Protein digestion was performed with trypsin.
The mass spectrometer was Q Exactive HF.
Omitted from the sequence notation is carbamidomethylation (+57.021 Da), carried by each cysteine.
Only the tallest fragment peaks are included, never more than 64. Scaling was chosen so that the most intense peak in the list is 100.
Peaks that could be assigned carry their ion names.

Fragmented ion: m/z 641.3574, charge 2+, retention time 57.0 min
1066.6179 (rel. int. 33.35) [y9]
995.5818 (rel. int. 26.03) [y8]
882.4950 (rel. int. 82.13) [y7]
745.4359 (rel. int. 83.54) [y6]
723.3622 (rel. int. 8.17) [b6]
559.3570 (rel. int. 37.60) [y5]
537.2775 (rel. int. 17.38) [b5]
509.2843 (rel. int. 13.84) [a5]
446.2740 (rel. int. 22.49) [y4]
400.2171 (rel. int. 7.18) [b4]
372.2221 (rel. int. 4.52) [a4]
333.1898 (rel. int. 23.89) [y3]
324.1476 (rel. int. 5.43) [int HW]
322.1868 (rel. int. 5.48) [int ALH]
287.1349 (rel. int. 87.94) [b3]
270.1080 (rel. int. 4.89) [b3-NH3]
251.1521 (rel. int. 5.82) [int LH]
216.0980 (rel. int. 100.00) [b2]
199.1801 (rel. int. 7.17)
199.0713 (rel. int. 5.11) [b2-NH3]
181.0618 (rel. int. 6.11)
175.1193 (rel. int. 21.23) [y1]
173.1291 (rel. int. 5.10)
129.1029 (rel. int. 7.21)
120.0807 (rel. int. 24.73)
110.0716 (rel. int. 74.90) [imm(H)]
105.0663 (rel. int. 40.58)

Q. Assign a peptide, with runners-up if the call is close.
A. SQALHWLIGTR, probability 99%